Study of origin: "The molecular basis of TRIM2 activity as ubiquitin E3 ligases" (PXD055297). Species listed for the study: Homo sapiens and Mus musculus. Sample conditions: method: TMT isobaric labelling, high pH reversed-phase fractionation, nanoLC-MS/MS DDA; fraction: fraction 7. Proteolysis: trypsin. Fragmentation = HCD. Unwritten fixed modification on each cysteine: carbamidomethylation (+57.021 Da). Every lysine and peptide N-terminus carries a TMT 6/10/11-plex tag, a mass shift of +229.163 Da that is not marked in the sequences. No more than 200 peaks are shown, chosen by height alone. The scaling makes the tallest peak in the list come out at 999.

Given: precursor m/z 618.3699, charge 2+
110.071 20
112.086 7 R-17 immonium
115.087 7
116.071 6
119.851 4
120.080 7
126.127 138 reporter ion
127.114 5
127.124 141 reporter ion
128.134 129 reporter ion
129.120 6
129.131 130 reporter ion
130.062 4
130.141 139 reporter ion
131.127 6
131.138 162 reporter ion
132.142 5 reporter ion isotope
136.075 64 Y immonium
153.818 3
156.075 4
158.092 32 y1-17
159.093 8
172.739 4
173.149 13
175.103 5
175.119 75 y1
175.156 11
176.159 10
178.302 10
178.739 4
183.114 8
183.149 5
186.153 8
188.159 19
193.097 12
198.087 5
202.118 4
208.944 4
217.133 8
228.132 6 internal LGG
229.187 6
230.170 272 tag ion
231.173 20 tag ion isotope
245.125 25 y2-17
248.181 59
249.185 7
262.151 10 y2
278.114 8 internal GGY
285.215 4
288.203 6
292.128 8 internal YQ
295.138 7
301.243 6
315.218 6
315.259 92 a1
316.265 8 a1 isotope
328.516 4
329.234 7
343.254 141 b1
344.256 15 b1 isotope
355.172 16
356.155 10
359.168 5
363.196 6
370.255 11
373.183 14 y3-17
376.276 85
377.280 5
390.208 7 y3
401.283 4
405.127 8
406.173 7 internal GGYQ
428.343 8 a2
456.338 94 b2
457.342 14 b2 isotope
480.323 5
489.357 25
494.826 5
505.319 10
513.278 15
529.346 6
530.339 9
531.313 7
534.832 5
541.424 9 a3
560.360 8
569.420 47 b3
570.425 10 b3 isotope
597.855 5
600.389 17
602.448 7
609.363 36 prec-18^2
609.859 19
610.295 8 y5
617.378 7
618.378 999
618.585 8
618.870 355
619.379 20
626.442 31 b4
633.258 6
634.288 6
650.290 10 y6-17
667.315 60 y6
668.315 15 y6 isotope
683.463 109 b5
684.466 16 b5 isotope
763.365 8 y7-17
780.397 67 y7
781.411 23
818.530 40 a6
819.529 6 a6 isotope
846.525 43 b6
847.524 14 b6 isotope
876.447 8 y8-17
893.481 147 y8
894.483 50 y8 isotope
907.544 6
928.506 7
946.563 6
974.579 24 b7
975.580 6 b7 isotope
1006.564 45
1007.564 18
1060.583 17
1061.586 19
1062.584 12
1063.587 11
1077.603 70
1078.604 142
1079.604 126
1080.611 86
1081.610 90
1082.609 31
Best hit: ILLGGYQSR (high)
Mods: only the fixed ones
Monoisotopic mass: 1234.7237 Da
Share of listed intensity explained: 48%
Observed mass: 1234.725 Da
Order not fixed by the main ion series: none